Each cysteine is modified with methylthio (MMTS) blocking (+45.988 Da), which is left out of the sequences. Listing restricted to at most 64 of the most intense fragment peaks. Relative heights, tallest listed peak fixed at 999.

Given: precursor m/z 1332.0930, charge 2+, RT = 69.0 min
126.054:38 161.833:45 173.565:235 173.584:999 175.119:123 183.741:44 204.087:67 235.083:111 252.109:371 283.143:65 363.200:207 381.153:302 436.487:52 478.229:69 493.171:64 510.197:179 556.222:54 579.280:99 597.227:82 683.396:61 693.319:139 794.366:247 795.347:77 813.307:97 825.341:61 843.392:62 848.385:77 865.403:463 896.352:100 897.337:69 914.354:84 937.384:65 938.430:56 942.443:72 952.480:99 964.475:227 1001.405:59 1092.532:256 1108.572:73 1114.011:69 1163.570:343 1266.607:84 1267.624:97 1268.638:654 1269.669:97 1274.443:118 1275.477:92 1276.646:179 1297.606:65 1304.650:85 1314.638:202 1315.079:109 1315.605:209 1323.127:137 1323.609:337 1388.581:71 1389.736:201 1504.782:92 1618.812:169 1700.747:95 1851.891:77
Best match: NHEESSETMNDLLAQVATNTDTSR
Est. probability: 99%
Chemical formula: C105H171N33O46S | Calculated monoisotopic mass: 2662.1777 Da | Error: -2.3 ppm | Bonds covered: 20 of 23 | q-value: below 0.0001 | Protein match: AP-1 complex subunit gamma-like 2 (Ap1g2, O88512) | Species: Mus musculus | Measured neutral mass: 2662.171 Da
Matched peaks: 175.12 [y1]; 235.08 [b2-NH3]; 252.11 [b2]; 363.20 [y3]; 381.15 [b3]; 478.23 [y4]; 493.17 [b4-NH3]; 510.20 [b4]; 579.28 [y5]; 597.23 [b5]; 693.32 [y6]; 794.37 [y7]; 813.31 [b7]; 848.39 [y8-NH3]; 865.40 [y8]; 896.35 [b8-H2O]; 897.34 [b8-NH3]; 914.35 [b8]; 964.48 [y9]; 1092.53 [y10]; 1163.57 [y11]; 1276.65 [y12]; 1389.74 [y13]; 1504.78 [y14]; 1618.81 [y15]

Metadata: Source organism: Mus musculus. Recorded for this sample: material: lacrimal gland; strain: BALB/c; health: healthy control; time: 38 weeks of age; extract: urea lysate, S-Trap tryptic digest. Digestion of the proteins employed trypsin. Instrument: Orbitrap Fusion ETD, HCD.